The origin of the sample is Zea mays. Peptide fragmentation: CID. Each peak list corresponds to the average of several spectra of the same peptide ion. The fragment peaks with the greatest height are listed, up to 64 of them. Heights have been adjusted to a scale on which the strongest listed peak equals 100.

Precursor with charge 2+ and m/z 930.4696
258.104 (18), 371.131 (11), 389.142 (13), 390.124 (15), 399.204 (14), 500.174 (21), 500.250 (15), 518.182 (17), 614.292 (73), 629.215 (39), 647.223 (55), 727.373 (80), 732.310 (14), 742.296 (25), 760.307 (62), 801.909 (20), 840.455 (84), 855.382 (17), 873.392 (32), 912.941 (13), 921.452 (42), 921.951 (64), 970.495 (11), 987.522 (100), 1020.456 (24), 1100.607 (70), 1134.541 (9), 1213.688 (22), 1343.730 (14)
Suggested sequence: EQMEEILFLINTSHR [very high, 99%]
Mods: none; Formula: C81H130N22O26S; Intensity explained: 96%; Bond coverage: 11 of 14
Peak assignments:
258.104 18 b2
371.131 11 b3-H2O
389.142 13 b3
390.124 15 internal MEE
399.204 14 y3
500.174 21 b4-H2O
500.250 15 y4
518.182 17 b4
614.292 73 y5
629.215 39 b5-H2O
647.223 55 b5
727.373 80 y6
732.310 14 a6
742.296 25 b6-H2O
760.307 62 b6
801.909 20 y13^2+
840.455 84 y7
855.382 17 b7-H2O
873.392 32 b7
912.941 13 unknown
921.452 42 precursor-H2O^2+
921.951 64 precursor-NH3^2+
970.495 11 y8-NH3
987.522 100 y8
1020.456 24 b8
1100.607 70 y9
1134.541 9 unknown
1213.688 22 y10
1343.730 14 unknown